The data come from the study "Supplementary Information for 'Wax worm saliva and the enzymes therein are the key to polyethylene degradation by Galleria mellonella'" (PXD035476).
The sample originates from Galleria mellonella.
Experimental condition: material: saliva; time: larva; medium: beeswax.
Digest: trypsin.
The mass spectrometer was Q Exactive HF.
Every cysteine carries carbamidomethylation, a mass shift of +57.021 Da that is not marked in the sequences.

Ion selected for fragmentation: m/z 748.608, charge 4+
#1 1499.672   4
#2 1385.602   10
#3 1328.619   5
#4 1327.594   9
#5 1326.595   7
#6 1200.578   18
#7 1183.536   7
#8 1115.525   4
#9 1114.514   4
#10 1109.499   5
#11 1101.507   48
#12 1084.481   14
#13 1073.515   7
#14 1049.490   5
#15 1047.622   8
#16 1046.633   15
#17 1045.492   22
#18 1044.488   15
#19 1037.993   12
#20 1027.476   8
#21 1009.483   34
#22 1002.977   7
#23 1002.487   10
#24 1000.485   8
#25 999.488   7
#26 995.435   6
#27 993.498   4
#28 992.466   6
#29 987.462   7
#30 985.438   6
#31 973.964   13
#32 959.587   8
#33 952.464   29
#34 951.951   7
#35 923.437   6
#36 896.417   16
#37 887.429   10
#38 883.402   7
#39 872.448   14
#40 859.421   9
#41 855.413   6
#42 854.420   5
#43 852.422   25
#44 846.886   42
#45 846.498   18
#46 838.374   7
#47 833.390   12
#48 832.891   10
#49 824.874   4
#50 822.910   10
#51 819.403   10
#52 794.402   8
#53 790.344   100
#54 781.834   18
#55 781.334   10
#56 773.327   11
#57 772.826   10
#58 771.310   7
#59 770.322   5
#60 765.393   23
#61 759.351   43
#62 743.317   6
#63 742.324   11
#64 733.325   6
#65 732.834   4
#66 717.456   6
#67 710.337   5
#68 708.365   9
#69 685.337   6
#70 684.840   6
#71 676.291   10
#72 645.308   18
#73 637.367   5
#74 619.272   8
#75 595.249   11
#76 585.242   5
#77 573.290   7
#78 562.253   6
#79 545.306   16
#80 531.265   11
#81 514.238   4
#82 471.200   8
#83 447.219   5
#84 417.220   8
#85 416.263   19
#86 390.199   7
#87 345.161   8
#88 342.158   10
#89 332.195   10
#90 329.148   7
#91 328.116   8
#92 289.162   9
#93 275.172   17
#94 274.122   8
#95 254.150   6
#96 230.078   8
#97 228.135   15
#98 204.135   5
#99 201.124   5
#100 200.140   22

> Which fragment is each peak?
y2 289.16
y3 417.22
y4 531.27
y5 645.31
y6 759.35
y7 872.45
y8 987.46
y9 1044.49
y10 1101.51
y11 1200.58
b3 342.16
b4 471.20
b5 585.24
b7 771.31
b9 985.44
b12++ 676.29
b13++ 732.83
b14++ 790.34
b15++ 846.89
b16++ 896.42
b19++ 1002.98
y4-NH3 514.24
y6-NH3 742.32
y7-NH3 855.41
y10-NH3 1084.48
y11-NH3 1183.54
b14-H2O++ 781.33
b14-NH3++ 781.83
b15-NH3++ 838.37
a7 743.32
internal LN-CO 200.14
internal LN 228.14
internal ND 230.08
internal VGGD 329.15

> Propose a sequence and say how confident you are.
GHFENGETIHNDLDIVVGGDLNNNQNR
ID confidence: 0.99
Probably co-isolated: LCALCQHPDKCDYPDDFSGYEGALR [z=4] - b2 274.12, b3 345.16, y4 416.26, y5 545.31, y6 708.37, y7 765.39, y8 852.42, y9 999.49, y10 1114.51, y12 1326.60